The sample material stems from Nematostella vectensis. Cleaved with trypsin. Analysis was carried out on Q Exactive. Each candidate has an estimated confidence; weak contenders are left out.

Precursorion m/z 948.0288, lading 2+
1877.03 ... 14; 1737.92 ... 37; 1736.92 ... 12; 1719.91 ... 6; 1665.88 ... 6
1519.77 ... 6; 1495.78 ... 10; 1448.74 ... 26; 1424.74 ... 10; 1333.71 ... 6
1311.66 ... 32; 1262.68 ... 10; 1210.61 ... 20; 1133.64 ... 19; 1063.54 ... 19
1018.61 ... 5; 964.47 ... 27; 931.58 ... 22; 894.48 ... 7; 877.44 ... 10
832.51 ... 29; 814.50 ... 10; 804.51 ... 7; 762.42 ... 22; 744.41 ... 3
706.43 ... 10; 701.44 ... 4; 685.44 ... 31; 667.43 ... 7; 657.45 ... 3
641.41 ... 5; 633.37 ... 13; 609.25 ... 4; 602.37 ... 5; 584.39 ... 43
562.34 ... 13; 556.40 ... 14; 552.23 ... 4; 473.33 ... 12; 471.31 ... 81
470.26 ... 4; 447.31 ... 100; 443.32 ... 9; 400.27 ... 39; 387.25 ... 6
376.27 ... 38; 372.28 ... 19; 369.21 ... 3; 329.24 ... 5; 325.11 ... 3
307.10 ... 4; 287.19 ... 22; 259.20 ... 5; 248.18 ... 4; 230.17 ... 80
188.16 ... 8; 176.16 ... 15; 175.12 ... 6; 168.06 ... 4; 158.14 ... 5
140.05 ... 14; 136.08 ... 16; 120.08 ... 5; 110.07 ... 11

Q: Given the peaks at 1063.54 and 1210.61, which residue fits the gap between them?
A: Spacing 147.07 -> phenylalanine (F), residue mass 147.07.

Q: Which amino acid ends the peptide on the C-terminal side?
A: Lysine, written K.

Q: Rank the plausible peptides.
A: [TMT6plex]-GLAITFVSDEADAK[TMT6plex]
Certainty: 99%
Close rivals: -

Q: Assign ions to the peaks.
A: 447.31 -> y2, 471.31 -> b3, 230.17 -> tag ion, 584.39 -> b4, 400.27 -> b2, 376.27 -> y1, 1311.66 -> y10, 685.44 -> b5, 832.51 -> b6, 964.47 -> y7, 1448.74 -> b12, 762.42 -> y5, 287.19 -> b1, 931.58 -> b7, 1210.61 -> y9, 1133.64 -> b9, 372.28 -> a2, 1063.54 -> y8, 556.40 -> a4, 562.34 -> y3, 633.37 -> y4, 1495.78 -> y12, 814.50 -> b6-H2O, 1262.68 -> b10, 877.44 -> y6, 1424.74 -> y11, 443.32 -> a3, 667.43 -> b5-H2O, 804.51 -> a6, 1333.71 -> b11, 1519.77 -> b13, 259.20 -> a1, 1018.61 -> b8, 120.08 -> immonium F, 657.45 -> a5, 744.41 -> y5-H2O